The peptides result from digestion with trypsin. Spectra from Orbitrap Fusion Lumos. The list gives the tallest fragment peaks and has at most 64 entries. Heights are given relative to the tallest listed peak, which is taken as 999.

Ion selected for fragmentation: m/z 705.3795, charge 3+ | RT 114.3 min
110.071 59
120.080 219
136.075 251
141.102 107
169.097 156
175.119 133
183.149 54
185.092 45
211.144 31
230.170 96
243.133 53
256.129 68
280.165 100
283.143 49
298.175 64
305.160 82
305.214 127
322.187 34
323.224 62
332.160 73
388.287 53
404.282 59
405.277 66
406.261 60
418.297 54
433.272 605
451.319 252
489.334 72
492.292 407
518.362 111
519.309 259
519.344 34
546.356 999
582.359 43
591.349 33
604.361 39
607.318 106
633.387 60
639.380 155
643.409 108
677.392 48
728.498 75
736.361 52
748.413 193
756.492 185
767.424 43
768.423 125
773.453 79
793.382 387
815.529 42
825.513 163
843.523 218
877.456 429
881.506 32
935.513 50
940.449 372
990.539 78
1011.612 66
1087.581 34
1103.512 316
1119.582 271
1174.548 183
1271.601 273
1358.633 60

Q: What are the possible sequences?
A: [TMTpro]-QLPLSPAYFGEDGIFR
Confidence in the match: very strong
Other candidates: none

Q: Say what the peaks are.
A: 175.119 (y1) | 322.187 (y2) | 492.292 (y4) | 607.318 (y5) | 736.361 (y6) | 793.382 (y7) | 940.449 (y8) | 1103.512 (y9) | 1174.548 (y10) | 1271.601 (y11) | 1358.633 (y12) | 433.272 (b1) | 546.356 (b2) | 643.409 (b3) | 756.492 (b4) | 843.523 (b5) | 1011.612 (b7) | 305.160 (y2-NH3) | 825.513 (b5-H2O) | 405.277 (a1) | 518.362 (a2) | 728.498 (a4) | 815.529 (a5) | 141.102 (int. PA-CO) | 169.097 (int. PA) | 183.149 (int. LP-CO) | 185.092 (int. SP) | 211.144 (int. LP) | 256.129 (int. SPA) | 280.165 (int. PLS-H2O) | 298.175 (int. PLS) | 332.160 (int. PAY) | 120.080 (immonium F) | 136.075 (immonium Y) | 305.214 (cleaved tag)
Probably co-isolated: [TMTpro]-TLNDELEIIEGMK[TMTpro] [z=3] - 451.319 (y1) | 519.344 (b2) | 582.359 (y2) | 633.387 (b3) | 639.380 (y3) | 748.413 (b4) | 768.423 (y4) | 877.456 (b5) | 881.506 (y5) | 990.539 (b6) | 1119.582 (b7)